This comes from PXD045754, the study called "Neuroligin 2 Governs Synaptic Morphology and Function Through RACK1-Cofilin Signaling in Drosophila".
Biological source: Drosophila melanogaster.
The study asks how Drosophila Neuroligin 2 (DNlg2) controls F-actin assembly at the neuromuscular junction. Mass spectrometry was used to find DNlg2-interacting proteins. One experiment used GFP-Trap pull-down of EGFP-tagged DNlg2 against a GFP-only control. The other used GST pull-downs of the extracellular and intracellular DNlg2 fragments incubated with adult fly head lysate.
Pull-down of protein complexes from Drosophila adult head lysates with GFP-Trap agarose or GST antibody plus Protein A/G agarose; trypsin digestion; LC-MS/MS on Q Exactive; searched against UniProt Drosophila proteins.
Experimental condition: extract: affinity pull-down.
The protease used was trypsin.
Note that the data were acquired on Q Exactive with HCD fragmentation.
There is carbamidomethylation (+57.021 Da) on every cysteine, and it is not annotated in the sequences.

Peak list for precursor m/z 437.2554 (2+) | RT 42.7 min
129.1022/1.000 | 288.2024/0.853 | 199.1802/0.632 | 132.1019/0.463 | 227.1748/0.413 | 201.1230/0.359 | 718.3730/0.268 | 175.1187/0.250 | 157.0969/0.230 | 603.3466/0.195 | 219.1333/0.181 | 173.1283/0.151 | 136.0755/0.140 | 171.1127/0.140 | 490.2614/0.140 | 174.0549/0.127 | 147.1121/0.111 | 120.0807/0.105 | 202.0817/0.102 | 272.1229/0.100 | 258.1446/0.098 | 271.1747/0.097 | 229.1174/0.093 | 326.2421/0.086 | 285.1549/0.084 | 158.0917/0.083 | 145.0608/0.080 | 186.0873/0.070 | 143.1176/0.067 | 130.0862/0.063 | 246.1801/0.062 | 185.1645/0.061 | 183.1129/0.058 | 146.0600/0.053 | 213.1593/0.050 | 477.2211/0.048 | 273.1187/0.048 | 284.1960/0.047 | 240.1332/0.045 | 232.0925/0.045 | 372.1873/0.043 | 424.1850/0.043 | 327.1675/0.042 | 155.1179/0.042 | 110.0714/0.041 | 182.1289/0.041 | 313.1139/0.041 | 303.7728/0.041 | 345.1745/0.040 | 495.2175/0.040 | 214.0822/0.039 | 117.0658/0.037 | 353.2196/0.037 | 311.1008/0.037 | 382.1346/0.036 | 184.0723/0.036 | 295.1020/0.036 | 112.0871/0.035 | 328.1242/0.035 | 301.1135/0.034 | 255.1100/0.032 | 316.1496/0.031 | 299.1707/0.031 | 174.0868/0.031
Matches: {"IIVANSGSL": "98%"}
Mods: none
Chemical formula: C38H68N10O13
Matched intensity: 32%
Observed mass: 872.496 Da
Interpreted peaks: y1 132.10 | y2 219.13 | y5 477.22 | b2 227.17 | b3 326.24 | y2-H2O 201.12 | y3-H2O 258.14 | y4-H2O 345.17 | a2 199.18 | int SGS-H2O 214.08 | int SGS 232.09 | int ANS-H2O 255.11 | int ANS 273.12 | int IVA 284.20 | int VAN 285.15 | int VANS 372.19
Looks chimeric with: GVDLSDLR/2 at m/z 437.74, with b2 157.10 | y1 175.12 | b3 272.12 | y2 288.20 | y4 490.26 | y5 603.35 | y6 718.37